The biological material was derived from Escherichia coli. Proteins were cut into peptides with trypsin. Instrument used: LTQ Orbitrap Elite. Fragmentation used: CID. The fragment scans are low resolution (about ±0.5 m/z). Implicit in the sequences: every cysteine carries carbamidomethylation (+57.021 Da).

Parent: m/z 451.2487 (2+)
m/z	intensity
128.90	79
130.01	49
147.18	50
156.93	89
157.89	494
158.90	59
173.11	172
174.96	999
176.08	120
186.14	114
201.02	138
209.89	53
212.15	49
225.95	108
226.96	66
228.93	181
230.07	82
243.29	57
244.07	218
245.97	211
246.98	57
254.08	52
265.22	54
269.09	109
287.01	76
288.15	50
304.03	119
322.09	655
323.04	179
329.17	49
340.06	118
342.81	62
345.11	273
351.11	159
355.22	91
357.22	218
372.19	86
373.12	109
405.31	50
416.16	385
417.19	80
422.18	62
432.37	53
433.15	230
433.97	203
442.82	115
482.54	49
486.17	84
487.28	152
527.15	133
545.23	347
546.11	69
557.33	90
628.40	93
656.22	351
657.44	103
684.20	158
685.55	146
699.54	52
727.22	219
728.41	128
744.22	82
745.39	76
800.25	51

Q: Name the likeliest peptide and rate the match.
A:
* AEREAVAR, 99%

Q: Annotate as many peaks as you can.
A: y1-H2O 156.93 | y1 174.96 | b2 201.02 | y2 245.97 | a3 329.17 | b3-NH3 340.06 | y3 345.11 | y6^2+ 351.11 | b3 357.22 | y4 416.16 | y4 M+1 417.19 | b4 486.17 | y5-H2O 527.15 | y5 545.23 | y5 M+1 546.11 | b6 656.22 | b7 727.22 | b7 M+1 728.41

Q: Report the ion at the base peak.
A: Identity of m/z 174.96: y1 - the last residue (R), charge 1+.

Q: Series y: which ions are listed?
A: y1, y2, y3, y4, y5 and y6.

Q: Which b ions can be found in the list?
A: b2, b3, b4, b6 and b7.

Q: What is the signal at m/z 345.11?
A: m/z 345.11 is assigned as y3, that is, the last 3 residues (VAR), charge 1+.